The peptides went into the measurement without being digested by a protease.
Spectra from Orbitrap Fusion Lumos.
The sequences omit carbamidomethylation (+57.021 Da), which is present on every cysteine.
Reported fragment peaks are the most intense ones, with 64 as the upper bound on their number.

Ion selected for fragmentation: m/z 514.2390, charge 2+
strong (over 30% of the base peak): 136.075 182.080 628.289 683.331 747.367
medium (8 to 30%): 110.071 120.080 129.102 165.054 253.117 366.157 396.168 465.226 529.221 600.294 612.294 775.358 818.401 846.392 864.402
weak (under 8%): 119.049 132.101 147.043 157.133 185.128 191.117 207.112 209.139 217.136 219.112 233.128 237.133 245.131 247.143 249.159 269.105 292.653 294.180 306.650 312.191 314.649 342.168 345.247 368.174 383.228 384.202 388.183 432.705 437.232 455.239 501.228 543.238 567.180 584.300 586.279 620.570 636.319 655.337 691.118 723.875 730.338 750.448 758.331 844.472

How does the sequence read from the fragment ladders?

At charge 2+, a precursor m/z of 514.2390 gives a neutral mass of 1026.463 Da.

Beginning at water plus a proton (19.018), read the y ions from the C-terminus:
y1 182.080: +163.062 = Y
y2 253.117: +71.037 = A
y? 636.319: +383.202 = a gap that this step does not resolve
y? 864.402: +228.083 = possibly M + P, or N + N (order not shown)
The whole peptide (MH+) lies 163.07 above the last y ion, matching Y

From a start of one proton (1.007), the b ions read from the N-terminal end:
b? 529.221: +528.214 = a gap that this step does not resolve
b? 628.289: +99.068 = V
b? 775.358: +147.069 = F
b? 846.392: +71.034 = A
Last b ion to MH+ minus water: 163.07 = Y

Given the precursor mass, the b ion at 529.221 and the y ion at 636.319 break bonds that are 137.06 apart: H

Result: Y<228.083>HVFAY, incomplete where a mass is shown.

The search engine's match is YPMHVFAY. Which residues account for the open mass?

The gap of 228.083 is PM, calculated 228.093.
Its calculated mass is 1026.463 Da, and the precursor gives 1026.463.

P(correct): 99%
Fragment ions: [(136.075, "Y immonium"), (182.080, "y1"), (747.367, "a6"), (683.331, "int PMHVFA"), (628.289, "b5"), (612.294, "int PMHVF"), (120.080, "F immonium"), (529.221, "b4"), (465.226, "int PMHV"), (253.117, "y2"), (864.402, "y7"), (846.392, "b7"), (775.358, "b6"), (366.157, "int PMH"), (818.401, "a7"), (600.294, "a5"), (110.071, "H immonium"), (368.174, "int MHV"), (432.705, "y7^2"), (269.105, "int MH"), (501.228, "a4"), (237.133, "int HV"), (219.112, "int FA"), (191.117, "int FA-28"), (233.128, "a2"), (388.183, "b6^2"), (314.649, "b5^2"), (455.239, "int HVFA"), (636.319, "y5"), (384.202, "int HVF"), (209.139, "int HV-28"), (247.143, "int VF")]